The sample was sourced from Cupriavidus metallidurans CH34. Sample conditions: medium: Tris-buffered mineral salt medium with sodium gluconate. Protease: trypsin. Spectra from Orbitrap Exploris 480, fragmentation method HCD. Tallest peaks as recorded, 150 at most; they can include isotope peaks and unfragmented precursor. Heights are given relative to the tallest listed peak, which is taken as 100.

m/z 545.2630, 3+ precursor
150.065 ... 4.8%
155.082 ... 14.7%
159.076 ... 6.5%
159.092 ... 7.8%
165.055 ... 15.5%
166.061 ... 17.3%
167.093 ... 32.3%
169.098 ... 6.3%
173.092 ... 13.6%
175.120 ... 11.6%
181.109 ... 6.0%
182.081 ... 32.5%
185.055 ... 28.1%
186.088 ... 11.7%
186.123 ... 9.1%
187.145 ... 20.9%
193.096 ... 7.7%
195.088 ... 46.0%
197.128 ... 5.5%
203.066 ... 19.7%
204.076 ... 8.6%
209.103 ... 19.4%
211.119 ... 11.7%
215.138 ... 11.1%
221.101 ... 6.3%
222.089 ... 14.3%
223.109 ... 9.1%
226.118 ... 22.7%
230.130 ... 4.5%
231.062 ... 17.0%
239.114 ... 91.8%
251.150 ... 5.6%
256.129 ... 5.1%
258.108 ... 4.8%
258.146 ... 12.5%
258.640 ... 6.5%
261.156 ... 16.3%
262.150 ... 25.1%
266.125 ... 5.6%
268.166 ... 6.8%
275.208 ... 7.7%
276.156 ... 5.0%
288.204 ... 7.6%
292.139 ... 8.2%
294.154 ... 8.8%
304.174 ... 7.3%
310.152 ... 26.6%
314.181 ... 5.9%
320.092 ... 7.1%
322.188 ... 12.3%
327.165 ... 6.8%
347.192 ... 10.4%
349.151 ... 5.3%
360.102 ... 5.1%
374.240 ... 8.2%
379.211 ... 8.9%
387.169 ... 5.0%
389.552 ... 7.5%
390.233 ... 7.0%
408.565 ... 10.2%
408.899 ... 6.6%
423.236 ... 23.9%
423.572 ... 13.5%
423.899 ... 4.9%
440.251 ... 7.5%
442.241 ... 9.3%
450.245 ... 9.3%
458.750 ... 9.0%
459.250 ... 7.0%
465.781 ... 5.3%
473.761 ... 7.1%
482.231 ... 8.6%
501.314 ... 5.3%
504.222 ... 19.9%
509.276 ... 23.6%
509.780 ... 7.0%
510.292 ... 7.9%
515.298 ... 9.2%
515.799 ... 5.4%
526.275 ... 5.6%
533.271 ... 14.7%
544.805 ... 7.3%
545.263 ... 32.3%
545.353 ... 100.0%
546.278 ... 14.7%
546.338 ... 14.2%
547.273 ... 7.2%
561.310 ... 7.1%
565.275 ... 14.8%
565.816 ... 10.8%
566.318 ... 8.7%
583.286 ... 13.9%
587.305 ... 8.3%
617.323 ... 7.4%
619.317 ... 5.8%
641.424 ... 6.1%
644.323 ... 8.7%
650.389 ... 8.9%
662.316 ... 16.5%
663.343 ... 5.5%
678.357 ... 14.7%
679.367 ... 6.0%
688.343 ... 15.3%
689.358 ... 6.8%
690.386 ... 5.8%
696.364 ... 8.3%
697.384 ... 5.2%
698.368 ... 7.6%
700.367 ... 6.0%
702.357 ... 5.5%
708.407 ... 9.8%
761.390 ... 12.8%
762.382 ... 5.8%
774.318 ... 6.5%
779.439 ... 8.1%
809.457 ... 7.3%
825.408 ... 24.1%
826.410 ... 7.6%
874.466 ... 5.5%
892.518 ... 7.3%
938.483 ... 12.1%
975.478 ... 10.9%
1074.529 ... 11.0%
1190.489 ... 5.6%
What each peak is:
  276.156 y2
  347.192 y3
  533.271 y4
  662.316 y5
  761.390 y6
  975.478 y8
  1074.529 y9
  702.357 y13++
  231.062 b2
  774.318 b8
  258.146 y2-H2O
  203.066 a2
  545.263 precursor+++
  159.092 Imm-W
First choice: DDSGGKVDVVEWAEK (very likely)
Mods: none
Molecular formula: C70H108N18O27
Calculated mass: 1632.7631 Da
Precursor mass error: +2.5 ppm
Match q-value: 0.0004
Protein: DUF924 domain-containing protein (Rmet_0900, Q1LPZ0)
Position in protein: 149-163
Precursor neutral mass: 1632.767 Da